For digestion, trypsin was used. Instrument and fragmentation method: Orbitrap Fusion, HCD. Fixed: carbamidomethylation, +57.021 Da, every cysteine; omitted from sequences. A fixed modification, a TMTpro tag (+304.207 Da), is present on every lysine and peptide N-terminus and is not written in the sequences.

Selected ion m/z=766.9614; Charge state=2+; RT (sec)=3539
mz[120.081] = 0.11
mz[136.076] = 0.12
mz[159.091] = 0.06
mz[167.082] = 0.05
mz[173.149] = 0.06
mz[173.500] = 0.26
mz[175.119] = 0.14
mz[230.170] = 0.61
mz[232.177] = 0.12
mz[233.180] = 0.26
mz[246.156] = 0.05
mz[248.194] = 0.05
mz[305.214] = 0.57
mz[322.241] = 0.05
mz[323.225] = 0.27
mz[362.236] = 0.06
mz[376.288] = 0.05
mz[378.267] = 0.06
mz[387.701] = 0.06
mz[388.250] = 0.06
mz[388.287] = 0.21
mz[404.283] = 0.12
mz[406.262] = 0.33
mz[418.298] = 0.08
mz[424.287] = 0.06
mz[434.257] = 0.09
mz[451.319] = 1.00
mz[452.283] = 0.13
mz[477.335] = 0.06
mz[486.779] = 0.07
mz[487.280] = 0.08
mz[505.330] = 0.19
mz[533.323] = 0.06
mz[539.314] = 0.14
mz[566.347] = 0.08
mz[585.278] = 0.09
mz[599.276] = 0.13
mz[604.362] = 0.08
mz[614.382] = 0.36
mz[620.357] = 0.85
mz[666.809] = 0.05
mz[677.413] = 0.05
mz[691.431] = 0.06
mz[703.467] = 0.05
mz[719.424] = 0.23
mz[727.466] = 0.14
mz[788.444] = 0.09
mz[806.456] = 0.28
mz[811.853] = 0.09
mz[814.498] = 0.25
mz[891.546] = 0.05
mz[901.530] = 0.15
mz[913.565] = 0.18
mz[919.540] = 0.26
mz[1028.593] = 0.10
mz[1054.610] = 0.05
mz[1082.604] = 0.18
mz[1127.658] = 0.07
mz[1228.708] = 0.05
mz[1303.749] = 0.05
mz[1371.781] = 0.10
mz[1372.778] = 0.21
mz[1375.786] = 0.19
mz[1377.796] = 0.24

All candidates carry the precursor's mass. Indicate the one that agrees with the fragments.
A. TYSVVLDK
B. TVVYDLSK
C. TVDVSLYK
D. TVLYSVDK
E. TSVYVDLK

Candidate C, TVDVSLYK.

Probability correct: 99%
Peak identities: 451.319 [y1], 614.382 [y2], 727.466 [y3], 814.498 [y4], 913.565 [y5], 1028.593 [y6], 1127.658 [y7], 406.262 [b1], 505.330 [b2], 620.357 [b3], 719.424 [b4], 806.456 [b5], 919.540 [b6], 1082.604 [b7], 788.444 [b5-H2O], 901.530 [b6-H2O], 378.267 [a1], 477.335 [a2], 691.431 [a4], 891.546 [a6], 1054.610 [a7], 136.076 [imm(Y)], 305.214 [cleaved tag]